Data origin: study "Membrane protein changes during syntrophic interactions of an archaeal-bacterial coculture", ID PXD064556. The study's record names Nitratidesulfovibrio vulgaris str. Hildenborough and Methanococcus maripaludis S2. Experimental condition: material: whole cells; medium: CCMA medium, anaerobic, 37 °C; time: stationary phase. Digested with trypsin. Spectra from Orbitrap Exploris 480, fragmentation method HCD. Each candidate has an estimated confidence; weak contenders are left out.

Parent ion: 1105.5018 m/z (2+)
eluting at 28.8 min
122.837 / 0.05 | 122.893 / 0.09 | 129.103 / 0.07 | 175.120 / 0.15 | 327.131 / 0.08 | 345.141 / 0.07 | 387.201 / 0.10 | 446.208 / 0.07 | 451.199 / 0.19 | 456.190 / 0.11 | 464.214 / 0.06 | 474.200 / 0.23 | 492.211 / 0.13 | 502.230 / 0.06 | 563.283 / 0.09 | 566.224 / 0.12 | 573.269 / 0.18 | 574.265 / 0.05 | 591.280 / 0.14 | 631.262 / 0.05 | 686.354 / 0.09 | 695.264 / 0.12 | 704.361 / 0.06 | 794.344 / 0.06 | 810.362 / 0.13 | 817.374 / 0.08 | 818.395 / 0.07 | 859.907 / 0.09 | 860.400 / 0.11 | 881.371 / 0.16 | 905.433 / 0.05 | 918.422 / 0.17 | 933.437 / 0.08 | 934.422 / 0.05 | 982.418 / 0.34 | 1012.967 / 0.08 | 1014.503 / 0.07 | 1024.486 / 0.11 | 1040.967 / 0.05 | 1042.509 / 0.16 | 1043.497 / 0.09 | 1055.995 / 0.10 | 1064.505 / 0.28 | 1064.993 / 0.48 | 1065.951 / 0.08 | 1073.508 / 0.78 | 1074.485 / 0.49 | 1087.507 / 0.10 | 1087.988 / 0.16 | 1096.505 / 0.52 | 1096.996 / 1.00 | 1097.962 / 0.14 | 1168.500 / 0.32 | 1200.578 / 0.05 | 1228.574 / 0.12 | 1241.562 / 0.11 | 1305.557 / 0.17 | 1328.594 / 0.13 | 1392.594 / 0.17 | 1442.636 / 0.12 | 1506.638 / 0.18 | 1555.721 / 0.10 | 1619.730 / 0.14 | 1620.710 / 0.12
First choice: EGGTFVLNSHWTSVEDM(ox)ER
Confidence: 99%
Alternatives: none close
Theoretical neutral mass: 2208.9746 Da
Mass error: +6.5 ppm
Intensity explained: 65%
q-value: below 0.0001
Residues the ladder does not order: G2-T4, M17-E18
Labelled peaks: y1 175.120, y3 451.199, y4 566.224, y5 695.264, y6 794.344, y7 881.371, y8 982.418, y9 1168.500, y10 1305.557, y11 1392.594, y12 1506.638, y13 1619.730, y13++ 810.362, y14++ 859.907, y15++ 933.437, y18++ 1040.967, b4 345.141, b5 492.211, b6 591.280, b7 704.361, b8 818.395, b9 905.433, b10 1042.509, b11 1228.574, y3-CH4SO 387.201, y4-CH4SO 502.230, y7-CH4SO 817.374, y8-CH4SO 918.422, y10-CH4SO 1241.562, y11-CH4SO 1328.594, y12-CH4SO 1442.636, y13-CH4SO 1555.721, b4-H2O 327.131, b5-H2O 474.200, b6-H2O 573.269, b7-H2O 686.354, b10-H2O 1024.486, a5 464.214, a6 563.283, a10 1014.503, a11 1200.578, prec-H2O++ 1096.505, prec-NH3++ 1096.996